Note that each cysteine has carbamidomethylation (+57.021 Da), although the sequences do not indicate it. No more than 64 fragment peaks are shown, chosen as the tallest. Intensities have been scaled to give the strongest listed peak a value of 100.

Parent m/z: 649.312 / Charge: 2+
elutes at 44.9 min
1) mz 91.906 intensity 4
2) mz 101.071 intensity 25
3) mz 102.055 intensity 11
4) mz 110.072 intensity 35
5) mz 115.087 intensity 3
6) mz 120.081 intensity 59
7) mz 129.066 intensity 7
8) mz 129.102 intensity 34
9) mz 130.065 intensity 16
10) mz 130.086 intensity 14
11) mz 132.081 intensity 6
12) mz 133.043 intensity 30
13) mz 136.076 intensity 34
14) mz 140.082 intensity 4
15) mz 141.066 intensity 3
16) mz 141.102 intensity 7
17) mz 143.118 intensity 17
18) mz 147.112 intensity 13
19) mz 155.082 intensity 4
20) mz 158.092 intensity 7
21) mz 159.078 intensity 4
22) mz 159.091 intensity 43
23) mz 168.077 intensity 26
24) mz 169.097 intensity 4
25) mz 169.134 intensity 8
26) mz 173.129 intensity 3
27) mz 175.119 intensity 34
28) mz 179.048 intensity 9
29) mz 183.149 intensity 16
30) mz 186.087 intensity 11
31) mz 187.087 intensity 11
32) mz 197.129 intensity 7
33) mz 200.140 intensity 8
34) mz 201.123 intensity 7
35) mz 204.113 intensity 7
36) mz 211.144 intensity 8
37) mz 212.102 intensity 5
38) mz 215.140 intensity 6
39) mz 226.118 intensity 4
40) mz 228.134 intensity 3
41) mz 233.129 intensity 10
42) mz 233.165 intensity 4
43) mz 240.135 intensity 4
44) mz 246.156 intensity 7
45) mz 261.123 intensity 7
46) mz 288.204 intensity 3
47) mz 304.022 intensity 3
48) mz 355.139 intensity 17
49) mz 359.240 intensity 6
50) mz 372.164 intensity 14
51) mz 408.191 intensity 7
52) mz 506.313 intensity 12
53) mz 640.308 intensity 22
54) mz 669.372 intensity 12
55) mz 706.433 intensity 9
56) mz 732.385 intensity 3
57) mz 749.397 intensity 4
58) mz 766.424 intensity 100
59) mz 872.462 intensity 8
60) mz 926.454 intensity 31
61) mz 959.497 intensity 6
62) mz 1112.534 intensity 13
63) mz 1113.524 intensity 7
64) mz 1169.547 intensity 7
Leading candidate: QGWCPYFLAR
Probability correct: 99%
Also possible: none
Mods: only the fixed ones
Chemical formula: C61H84N16O14S
Monoisotopic mass: 1296.6074 Da
Explained intensity: 62%
Bond coverage: 9 of 9
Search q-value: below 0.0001
Species: Homo sapiens
Precursor neutral mass: 1296.609 Da
Marked peaks: 766.424 (y6); 120.081 (Imm-F); 159.091 (Imm-W); 175.119 (y1); 136.076 (Imm-Y); 926.454 (y7); 133.043 (Imm-C(cam)); 168.077 (b2-H2O); 101.071 (a1); 640.308 (prec-H2O++); 355.139 (b3-NH3); 372.164 (b3); 1112.534 (y8); 669.372 (y5); 506.313 (y4); 186.087 (b2); 233.129 (int(PY-CO)); 261.123 (int(PY)); 1169.547 (y9); 158.092 (a2); 408.191 (int(PYF)); 246.156 (y2); 359.240 (y3); 749.397 (y6-NH3)

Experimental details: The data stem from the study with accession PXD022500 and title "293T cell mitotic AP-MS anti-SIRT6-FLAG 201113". Sample: Homo sapiens. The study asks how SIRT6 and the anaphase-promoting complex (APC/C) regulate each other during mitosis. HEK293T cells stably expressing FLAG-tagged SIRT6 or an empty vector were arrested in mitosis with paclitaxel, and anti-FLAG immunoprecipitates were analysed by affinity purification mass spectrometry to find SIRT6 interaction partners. Conditions of this sample: strain: HEK293T; material: cells; treatment: paclitaxel (mitotic arrest); time: mitosis; medium: DMEM with 10% fetal bovine serum; extract: anti-FLAG immunoprecipitation, in-gel digest. Cleaved with trypsin. Instrument: Q Exactive HF; fragmentation: HCD.